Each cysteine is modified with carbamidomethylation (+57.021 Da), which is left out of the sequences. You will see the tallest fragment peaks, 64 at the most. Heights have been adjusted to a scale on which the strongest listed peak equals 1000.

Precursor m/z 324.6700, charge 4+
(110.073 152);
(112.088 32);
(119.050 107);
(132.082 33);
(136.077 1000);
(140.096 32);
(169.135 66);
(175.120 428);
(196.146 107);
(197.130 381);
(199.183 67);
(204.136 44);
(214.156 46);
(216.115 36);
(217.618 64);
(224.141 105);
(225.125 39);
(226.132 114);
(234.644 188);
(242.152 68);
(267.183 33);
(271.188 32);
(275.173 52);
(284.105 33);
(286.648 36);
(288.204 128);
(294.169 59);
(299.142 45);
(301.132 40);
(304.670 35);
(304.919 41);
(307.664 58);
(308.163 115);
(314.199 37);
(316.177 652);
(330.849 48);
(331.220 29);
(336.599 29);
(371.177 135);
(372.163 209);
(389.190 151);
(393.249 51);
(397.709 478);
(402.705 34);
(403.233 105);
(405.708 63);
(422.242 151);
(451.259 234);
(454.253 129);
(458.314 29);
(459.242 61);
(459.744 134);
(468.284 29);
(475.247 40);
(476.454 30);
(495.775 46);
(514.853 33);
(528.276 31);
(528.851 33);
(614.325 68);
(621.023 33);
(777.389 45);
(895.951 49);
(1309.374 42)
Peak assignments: imm H at 110.073, imm R-NH3 at 112.088, imm Y at 136.077, y1+ at 175.120, a2+ at 214.156, b2-H2O+ at 224.141, b2-NH3+ at 225.125, y3-NH3++ at 226.132, y3++ at 234.644, b2+ at 242.152, internal HR at 294.169, internal YH at 301.132, y4-NH3++ at 307.664, y2-NH3+ at 314.199, y4++ at 316.177, y2+ at 331.220, b3-H2O+ at 371.177, b3-NH3+ at 372.163, b3+ at 389.190, y5++ at 397.709, y3-NH3+ at 451.259, y6++ at 454.253, y3+ at 468.284, y4-NH3+ at 614.325, y5-NH3+ at 777.389
Best hit: QLM(ox)LYYHRR
Match probability: 90%
Elemental formula: C58H90N18O14S
Precursor mass error: -7.4 ppm
Share of listed intensity explained: 64%
Backbone bonds with an ion: 7 of 8
Protein's organism: Homo sapiens
Order not shown by the fragments: Q1-L2

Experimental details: Source species: Homo sapiens. The peptides result from digestion with trypsin. The method of fragmentation was HCD.